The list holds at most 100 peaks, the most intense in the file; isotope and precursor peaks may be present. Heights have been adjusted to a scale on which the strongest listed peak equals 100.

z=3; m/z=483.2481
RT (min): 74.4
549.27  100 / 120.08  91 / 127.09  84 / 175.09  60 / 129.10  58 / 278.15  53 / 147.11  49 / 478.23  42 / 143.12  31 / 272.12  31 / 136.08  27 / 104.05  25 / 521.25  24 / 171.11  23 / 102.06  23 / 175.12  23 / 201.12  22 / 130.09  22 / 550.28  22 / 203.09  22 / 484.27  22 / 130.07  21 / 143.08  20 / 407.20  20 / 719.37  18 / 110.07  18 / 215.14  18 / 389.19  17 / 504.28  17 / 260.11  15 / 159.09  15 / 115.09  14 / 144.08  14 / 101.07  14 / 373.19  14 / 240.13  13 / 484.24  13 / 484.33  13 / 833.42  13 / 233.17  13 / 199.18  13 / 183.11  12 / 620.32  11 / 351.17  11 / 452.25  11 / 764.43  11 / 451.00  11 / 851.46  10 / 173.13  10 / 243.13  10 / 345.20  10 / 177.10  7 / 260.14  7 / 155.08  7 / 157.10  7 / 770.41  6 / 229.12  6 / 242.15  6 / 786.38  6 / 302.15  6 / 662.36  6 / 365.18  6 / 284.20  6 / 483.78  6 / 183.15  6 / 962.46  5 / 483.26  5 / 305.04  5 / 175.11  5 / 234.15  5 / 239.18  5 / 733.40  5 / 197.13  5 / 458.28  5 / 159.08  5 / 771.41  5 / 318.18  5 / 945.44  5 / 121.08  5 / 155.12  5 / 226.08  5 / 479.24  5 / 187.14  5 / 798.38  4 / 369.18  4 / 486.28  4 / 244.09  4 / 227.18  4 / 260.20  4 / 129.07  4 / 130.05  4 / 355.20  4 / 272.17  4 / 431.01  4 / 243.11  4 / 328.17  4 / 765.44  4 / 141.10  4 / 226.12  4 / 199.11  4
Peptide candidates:
* AMGLLENGLAAEMK (prob. 0.99)
Modified residues: none
Chemical formula: C61H106N16O20S2
Calculated monoisotopic mass: 1446.7211 Da
Error: +1.0 ppm
Source protein: Barttin (BSND, Q8WZ55)
Organism: Homo sapiens
Measured neutral mass: 1446.722 Da
Peak assignments: imm E at 102.06; imm M at 104.05; y1-H2O at 129.10; y1-NH3 at 130.09; y1 at 147.11; a2 at 175.09; b2 at 203.09; GLA internal at 242.15; b3 at 260.11; y2-H2O at 260.14; AAE internal at 272.12; y2 at 278.15; GLL internal at 284.20; MGL internal at 302.15; a4 at 345.20; b4 at 373.19; y3-H2O at 389.19; y3 at 407.20; a5 at 458.28; y4 at 478.23; y4 iso1 at 479.24; b5 at 486.28; y5 at 549.27; y5 iso1 at 550.28; y6 at 662.36; y7 at 719.37; b8 at 786.38; y8 at 833.42; y9-NH3 at 945.44; y9 at 962.46

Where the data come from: Source species: Homo sapiens. Conditions of this sample: material: kidney tissue; method: LC-MS/MS, Q Exactive HF. Proteolysis was carried out with trypsin. Dissociation method: HCD.